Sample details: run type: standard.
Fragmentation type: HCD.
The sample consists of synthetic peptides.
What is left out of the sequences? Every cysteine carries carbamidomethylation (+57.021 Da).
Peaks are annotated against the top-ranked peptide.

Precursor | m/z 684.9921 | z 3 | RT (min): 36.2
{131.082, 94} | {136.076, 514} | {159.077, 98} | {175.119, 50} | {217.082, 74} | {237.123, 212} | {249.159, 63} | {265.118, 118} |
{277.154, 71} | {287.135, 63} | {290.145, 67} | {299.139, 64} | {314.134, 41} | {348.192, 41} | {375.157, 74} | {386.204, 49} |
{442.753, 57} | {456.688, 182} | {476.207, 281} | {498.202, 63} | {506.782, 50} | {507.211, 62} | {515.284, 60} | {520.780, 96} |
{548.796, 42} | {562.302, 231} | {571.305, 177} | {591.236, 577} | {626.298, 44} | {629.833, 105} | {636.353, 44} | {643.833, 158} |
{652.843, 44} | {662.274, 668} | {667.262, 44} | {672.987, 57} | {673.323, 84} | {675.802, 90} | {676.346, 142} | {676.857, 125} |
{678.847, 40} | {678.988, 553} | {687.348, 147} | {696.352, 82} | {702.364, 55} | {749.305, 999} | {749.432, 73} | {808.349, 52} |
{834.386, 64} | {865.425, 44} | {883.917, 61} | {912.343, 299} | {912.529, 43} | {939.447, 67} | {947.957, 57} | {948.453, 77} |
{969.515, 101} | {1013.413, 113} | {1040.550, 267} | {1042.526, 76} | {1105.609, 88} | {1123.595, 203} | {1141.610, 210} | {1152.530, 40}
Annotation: 175.119 -> y1; 290.145 -> y2; 476.207 -> y4; 591.236 -> y5; 662.274 -> y6; 749.305 -> y7; 375.157 -> y7++; 456.688 -> y8++; 1013.413 -> y9; 507.211 -> y9++; 834.386 -> y15++; 883.917 -> y16++; 947.957 -> y17++; 159.077 -> b2; 287.135 -> b3; 386.204 -> b4; 636.353 -> b6; 749.432 -> b7; 969.515 -> b9; 1040.550 -> b10; 520.780 -> b10++; 1141.610 -> b11; 571.305 -> b11++; 652.843 -> b12++; 696.352 -> b13++; 498.202 -> y9-H2O++; 939.447 -> y17-NH3++; 1123.595 -> b11-H2O; 562.302 -> b11-H2O++; 643.833 -> b12-H2O++; 687.348 -> b13-H2O++; 131.082 -> a2; 678.988 -> parent-H2O+++; 237.123 -> int. TY-CO; 249.159 -> int. LY-CO; 265.118 -> int. TY; 277.154 -> int. LY; 136.076 -> imm(Y); 948.453 -> y17++ isotope
Peptide call: SAQVLHLYGATYSADGEDR (99%)
Modifications: none; Calculated mass: 2051.9548 Da; Error: -0.2 ppm; Cleavages seen: 14 of 18; Neutral mass: 2051.954 Da; Order not fixed by the main ion series: S1-A2, L5-H6, Y8-G9, G16-E17